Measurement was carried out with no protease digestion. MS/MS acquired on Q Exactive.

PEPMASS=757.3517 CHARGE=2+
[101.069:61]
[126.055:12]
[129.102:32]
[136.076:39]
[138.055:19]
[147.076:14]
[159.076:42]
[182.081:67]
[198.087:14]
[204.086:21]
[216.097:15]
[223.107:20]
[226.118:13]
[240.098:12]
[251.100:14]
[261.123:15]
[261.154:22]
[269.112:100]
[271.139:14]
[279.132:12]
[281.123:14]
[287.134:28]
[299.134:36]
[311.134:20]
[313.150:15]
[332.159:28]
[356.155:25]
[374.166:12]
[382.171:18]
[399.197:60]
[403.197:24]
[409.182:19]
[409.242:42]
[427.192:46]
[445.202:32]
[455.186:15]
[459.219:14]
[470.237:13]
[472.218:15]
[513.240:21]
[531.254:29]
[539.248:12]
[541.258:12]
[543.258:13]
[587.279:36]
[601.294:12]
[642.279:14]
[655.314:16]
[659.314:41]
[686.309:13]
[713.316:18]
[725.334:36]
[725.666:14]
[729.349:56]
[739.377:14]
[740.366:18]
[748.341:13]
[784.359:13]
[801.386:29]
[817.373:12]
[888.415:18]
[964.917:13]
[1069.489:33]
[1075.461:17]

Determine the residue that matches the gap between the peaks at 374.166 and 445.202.
That is a gap of 71.036, so it matches alanine (A) (residue mass 71.037).

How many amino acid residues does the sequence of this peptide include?
Length: 15 residues.

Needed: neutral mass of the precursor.
Take the m/z, subtract 1.00728, multiply what remains by 2, and you get 1512.689 Da.

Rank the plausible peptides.
SAQSAPYAAQQAASY [confident]

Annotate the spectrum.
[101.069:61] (immonium Q)
[126.055:12] (?)
[129.102:32] (?)
[136.076:39] (immonium Y)
[138.055:19] (?)
[147.076:14] (?)
[159.076:42] (b2)
[182.081:67] (y1)
[198.087:14] (?)
[204.086:21] (?)
[216.097:15] (?)
[223.107:20] (?)
[226.118:13] (?)
[240.098:12] (?)
[251.100:14] (y2-H2O)
[261.123:15] (?)
[261.154:22] (?)
[269.112:100] (y2)
[271.139:14] (int(AAQ))
[279.132:12] (?)
[281.123:14] (?)
[287.134:28] (b3)
[299.134:36] (?)
[311.134:20] (?)
[313.150:15] (?)
[332.159:28] (int(APY))
[356.155:25] (b4-H2O)
[374.166:12] (b4)
[382.171:18] (?)
[399.197:60] (int(AAQQ))
[403.197:24] (int(APYA))
[409.182:19] (?)
[409.242:42] (?)
[427.192:46] (b5-H2O)
[445.202:32] (b5)
[455.186:15] (?)
[459.219:14] (?)
[470.237:13] (?)
[472.218:15] (?)
[513.240:21] (?)
[531.254:29] (int(PYAAQ))
[539.248:12] (y5)
[541.258:12] (?)
[543.258:13] (?)
[587.279:36] (?)
[601.294:12] (?)
[642.279:14] (?)
[655.314:16] (?)
[659.314:41] (int(PYAAQQ))
[686.309:13] (?)
[713.316:18] (?)
[725.334:36] (?)
[725.666:14] (?)
[729.349:56] (?)
[739.377:14] (?)
[740.366:18] (?)
[748.341:13] (prec-H2O++)
[784.359:13] (?)
[801.386:29] (?)
[817.373:12] (?)
[888.415:18] (?)
[964.917:13] (?)
[1069.489:33] (y10)
[1075.461:17] (?)

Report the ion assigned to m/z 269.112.
The peak at m/z 269.112 is y2: the last 2 residues (SY), charge 1+.

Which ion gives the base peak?
m/z 269.112 is y2: the last 2 residues (SY), charge 1+.

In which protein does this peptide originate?
RNA-binding protein 14 (Rbm14, Q8C2Q3), residues 411 to 425 (shared; other genes: 1).